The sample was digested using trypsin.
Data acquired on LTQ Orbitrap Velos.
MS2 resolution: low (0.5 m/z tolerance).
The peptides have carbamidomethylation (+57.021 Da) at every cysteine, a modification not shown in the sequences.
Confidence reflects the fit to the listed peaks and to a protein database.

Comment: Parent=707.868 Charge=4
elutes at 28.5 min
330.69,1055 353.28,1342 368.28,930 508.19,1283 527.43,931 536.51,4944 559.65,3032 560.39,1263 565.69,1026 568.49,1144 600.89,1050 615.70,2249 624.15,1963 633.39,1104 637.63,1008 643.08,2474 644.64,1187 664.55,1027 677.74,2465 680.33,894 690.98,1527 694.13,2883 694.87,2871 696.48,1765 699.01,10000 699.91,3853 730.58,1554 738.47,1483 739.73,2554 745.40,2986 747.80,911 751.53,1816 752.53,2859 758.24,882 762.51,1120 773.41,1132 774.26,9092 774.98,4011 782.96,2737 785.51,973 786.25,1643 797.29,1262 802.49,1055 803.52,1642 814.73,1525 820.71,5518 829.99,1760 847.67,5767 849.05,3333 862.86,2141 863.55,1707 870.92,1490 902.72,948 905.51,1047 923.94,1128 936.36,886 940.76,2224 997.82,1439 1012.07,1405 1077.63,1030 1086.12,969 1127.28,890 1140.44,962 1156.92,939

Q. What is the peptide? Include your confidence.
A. ELQIHSLKDAFASTSEGPEKTPVSTR
Match confidence: confident, 99%

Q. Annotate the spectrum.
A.
* 353.28 = b3-H2O
* 536.51 = y10^2
* 568.49 = b10^2
* 694.87 = y13^2
* 738.47 = y14^2
* 774.26 = y15^2
* 803.52 = b7-H2O
* 847.67 = y16^2
* 940.76 = y18^2